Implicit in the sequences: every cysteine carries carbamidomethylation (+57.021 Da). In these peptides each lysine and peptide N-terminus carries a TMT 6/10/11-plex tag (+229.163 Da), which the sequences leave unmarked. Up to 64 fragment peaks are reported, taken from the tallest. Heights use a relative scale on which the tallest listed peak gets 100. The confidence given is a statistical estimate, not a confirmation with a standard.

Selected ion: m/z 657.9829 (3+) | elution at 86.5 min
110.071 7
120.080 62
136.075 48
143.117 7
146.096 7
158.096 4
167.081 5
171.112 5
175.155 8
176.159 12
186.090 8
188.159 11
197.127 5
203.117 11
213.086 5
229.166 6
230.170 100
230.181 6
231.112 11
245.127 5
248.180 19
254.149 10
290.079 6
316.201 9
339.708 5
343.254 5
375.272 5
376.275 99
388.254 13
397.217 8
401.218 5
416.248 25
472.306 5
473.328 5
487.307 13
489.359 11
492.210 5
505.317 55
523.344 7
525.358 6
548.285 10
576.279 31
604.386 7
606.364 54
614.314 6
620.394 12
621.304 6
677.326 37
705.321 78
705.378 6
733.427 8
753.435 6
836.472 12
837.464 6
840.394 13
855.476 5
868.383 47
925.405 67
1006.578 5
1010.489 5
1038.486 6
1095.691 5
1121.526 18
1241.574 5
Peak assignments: y(1) +K (376.275) | y(2) +E (505.317) | y(3) +T (606.364) | y(4) +F (753.435) | b(1) +W (416.248) | b(2) +C (576.279) | b(3) +E (705.321) | b(4) +Y (868.383) | b(5) +G (925.405) | b(6) +L (1038.486) | y(2)-H2O (487.307) | y(5)-H3PO4 (836.472) | y(7)-H3PO4 (1006.578) | b(7)-H3PO4 (1121.526) | a(1) (388.254) | a(2) (548.285) | a(3) (677.326) | a(4) (840.394) | a(6) (1010.489) | int(GL-CO) (143.117) | int(GL) (171.112) | int(CE) (290.079) | immonium F (120.080) | immonium Y (136.075) | whole tag (230.170)
ID: WCEYGLT(ph)FTEK
Probability correct: 0.99
Modified residues: phosphorylation on T7
Monoisotopic mass: 1970.9255 Da
Error: +0.7 ppm
Share of listed intensity explained: 74%
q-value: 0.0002
Protein match: Non-selective voltage-gated ion channel VDAC2 (VDAC2, P45880)
Location: 75-85
Protein's organism: Homo sapiens
Precursor neutral mass: 1970.927 Da

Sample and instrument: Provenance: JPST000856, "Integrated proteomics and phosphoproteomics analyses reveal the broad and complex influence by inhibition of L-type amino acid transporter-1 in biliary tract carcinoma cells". The sample was prepared from Homo sapiens. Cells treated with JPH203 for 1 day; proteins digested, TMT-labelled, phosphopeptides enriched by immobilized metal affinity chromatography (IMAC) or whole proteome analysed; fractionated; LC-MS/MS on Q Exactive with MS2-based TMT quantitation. Recorded for this sample: strain: KKU-213; material: biliary tract cancer cells; extract: IMAC phosphopeptide enrichment. Protease for the digest: trypsin. Measurements were performed with Q Exactive as the instrument.